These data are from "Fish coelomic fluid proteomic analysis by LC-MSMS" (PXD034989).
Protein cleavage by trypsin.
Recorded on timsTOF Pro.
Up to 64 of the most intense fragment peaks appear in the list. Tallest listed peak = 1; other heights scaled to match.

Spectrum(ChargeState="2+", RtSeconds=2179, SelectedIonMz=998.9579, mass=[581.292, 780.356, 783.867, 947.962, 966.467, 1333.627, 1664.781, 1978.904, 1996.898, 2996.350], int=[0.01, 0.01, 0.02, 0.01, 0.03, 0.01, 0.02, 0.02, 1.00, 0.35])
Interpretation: MTTGSWTETHAVNSPSYK
Confidence: 60%
Could also be: other - 40%
Peak annotations: 581.292 = y5, 1333.627 = y12, 1996.898 = precursor